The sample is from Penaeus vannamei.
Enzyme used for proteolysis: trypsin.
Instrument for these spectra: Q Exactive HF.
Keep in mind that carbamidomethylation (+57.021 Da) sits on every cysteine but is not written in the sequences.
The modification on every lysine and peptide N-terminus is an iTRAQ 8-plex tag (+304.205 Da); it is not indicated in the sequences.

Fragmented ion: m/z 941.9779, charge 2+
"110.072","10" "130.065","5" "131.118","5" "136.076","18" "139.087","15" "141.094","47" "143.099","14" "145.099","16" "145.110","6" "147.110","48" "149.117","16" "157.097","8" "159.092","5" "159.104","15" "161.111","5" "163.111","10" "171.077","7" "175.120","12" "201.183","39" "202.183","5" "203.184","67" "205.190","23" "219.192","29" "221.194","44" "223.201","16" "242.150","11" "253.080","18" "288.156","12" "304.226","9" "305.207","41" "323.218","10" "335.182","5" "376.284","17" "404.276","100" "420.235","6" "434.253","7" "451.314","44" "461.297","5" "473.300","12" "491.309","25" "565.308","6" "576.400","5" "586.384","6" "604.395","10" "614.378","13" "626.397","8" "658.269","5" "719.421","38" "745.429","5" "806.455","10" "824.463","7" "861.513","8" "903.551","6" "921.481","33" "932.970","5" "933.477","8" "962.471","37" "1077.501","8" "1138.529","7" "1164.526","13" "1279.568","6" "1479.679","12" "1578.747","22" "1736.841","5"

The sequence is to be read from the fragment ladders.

For precursor m/z 941.9779 and charge 2+: neutral mass 1881.941 Da.

Starting from water plus a proton (19.018), the y series reads from the C-terminus:
y1 451.314: +432.296 = K(+304.21)
y2 614.378: +163.064 = Y
y3 745.429: +131.051 = M
y5 962.471: +217.042 = a gap that could be C(+57.02) + G
y6 1077.501: +115.030 = tentatively D
y7 1164.526: +87.025 = S
y8 1279.568: +115.042 = D
y10 1479.679: +200.111 = a gap that could be L/I + S, or T + V
Subtract the last y ion from the whole peptide (MH+): 403.27 = V with the terminal +304.21

b series, read from the N-terminus, starting from a proton (1.007):
b1 404.276: +403.269 = V with the terminal +304.21
b2 491.309: +87.033 = S
b3 604.395: +113.086 = L/I
b4 719.421: +115.026 = D
b5 806.455: +87.034 = S
b6 921.481: +115.026 = tentatively D
b8 1138.529: +217.048 = a gap that could be C(+57.02) + G
Gap from the last b ion to MH+ - H2O: 726.41 = a gap, left open

Result: VSLDS{115.026}{217.048}MYK, incomplete where a mass is shown. Mass does not tell L from I, so L stands for either.

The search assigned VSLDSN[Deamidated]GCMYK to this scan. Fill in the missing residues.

N[Deamidated] weighs 115.027, for the gap of 115.026.
GC[Carbamidomethyl] weighs 217.052, for the gap of 217.048.
Whole peptide: calculated 1881.943 Da, measured 1881.941.

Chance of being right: 99%
Explained peaks: 451.314 = y1, 614.378 = y2, 745.429 = y3, 962.471 = y5, 1077.501 = y6, 1164.526 = y7, 1279.568 = y8, 1479.679 = y10, 404.276 = b1, 491.309 = b2, 604.395 = b3, 719.421 = b4, 806.455 = b5, 921.481 = b6, 1138.529 = b8, 473.300 = b2-H2O, 586.384 = b3-H2O, 376.284 = a1, 576.400 = a3, 932.970 = parent-H2O^2, 933.477 = parent-NH3^2, 136.076 = imm(Y)